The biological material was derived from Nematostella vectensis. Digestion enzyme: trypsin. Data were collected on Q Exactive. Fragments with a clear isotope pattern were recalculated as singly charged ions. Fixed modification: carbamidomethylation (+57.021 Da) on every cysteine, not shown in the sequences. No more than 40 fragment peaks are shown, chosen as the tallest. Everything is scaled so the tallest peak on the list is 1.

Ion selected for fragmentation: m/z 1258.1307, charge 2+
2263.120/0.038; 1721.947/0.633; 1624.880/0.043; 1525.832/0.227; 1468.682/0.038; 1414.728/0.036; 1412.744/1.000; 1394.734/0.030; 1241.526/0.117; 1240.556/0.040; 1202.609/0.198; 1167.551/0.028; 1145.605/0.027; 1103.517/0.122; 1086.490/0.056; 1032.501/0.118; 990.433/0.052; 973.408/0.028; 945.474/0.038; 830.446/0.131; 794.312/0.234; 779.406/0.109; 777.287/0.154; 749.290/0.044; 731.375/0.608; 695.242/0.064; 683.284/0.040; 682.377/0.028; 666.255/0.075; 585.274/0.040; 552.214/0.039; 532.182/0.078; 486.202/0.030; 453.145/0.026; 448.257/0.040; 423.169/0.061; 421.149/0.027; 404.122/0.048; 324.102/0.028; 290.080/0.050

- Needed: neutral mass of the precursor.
  The expression (m/z − 1.00728) × 2 evaluates to 2514.247 Da.

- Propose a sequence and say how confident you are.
  #1 VYCENQPVLPIGLSDVPGEAMVK (confidence 0.99)

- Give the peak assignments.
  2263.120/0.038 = n/a; 1721.947/0.633 = y(17); 1624.880/0.043 = n/a; 1525.832/0.227 = y(15); 1468.682/0.038 = n/a; 1414.728/0.036 = n/a; 1412.744/1.000 = y(14); 1394.734/0.030 = y(14)-H2O; 1241.526/0.117 = n/a; 1240.556/0.040 = n/a; 1202.609/0.198 = y(12); 1167.551/0.028 = n/a; 1145.605/0.027 = n/a; 1103.517/0.122 = b(9); 1086.490/0.056 = b(9)-NH3; 1032.501/0.118 = y(10); 990.433/0.052 = b(8); 973.408/0.028 = b(8)-NH3; 945.474/0.038 = y(9); 830.446/0.131 = y(8); 794.312/0.234 = b(6); 779.406/0.109 = n/a; 777.287/0.154 = b(6)-NH3; 749.290/0.044 = n/a; 731.375/0.608 = y(7); 695.242/0.064 = n/a; 683.284/0.040 = n/a; 682.377/0.028 = n/a; 666.255/0.075 = b(5); 585.274/0.040 = n/a; 552.214/0.039 = b(4); 532.182/0.078 = CENQ internal; 486.202/0.030 = PGEAM internal; 453.145/0.026 = YCE internal; 448.257/0.040 = y(4); 423.169/0.061 = b(3); 421.149/0.027 = n/a; 404.122/0.048 = CEN internal; 324.102/0.028 = YC internal; 290.080/0.050 = CE internal